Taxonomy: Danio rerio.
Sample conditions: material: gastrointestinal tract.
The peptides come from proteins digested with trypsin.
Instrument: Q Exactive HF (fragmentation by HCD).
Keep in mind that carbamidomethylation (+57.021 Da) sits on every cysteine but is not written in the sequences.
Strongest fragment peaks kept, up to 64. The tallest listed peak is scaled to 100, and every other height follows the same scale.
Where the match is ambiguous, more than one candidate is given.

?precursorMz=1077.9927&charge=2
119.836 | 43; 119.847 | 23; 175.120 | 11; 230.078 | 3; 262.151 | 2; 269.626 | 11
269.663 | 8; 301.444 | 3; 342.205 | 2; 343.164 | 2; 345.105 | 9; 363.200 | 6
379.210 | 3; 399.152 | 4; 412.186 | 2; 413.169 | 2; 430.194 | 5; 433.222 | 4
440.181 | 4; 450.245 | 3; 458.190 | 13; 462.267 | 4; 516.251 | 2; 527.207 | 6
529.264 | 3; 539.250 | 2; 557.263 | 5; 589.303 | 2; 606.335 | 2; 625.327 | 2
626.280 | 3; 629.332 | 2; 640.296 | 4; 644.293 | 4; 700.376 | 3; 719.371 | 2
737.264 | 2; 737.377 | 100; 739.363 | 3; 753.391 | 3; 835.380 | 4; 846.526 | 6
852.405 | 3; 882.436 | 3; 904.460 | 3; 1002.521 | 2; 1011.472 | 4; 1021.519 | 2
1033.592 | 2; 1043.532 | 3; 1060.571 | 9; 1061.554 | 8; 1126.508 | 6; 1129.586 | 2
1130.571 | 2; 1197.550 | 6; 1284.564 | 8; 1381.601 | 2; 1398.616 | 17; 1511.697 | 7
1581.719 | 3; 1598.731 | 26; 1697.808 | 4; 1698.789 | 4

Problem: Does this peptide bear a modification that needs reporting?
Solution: No, none.

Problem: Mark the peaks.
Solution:
y1 175.120
y2 262.151
y3 363.200
y4 462.267
y5 625.327
y6 753.391
y7 882.436
y8 1011.472
y9 1126.508
y10 1197.550
y11 1284.564
y12 1398.616
y13 1511.697
y14 1598.731
y15 1697.808
b3 230.078
b4 345.105
b5 458.190
b6 557.263
b7 644.293
y12-NH3 1381.601
y14-NH3 1581.719
b5-H2O 440.181
b6-H2O 539.250
b7-H2O 626.280
b8-H2O 739.363
a5 430.194
a6 529.264
int(GGDL) 343.164

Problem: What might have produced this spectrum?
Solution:
  DGGDLVSINSADEEQYVTSR	almost certain

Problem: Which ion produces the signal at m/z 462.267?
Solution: The ion y4 accounts for m/z 462.267: the last 4 residues (VTSR), charge 1+.

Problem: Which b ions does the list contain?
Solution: b3, b4, b5, b6 and b7.

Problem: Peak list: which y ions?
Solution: y1, y2, y3, y4, y5, y6, y7, y8, y9, y10, y11, y12, y13, y14 and y15.

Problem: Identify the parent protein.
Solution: C-type mannose receptor 2 isoform X1 (LOC100537272, A0AC58IBQ2), residues 198 to 217.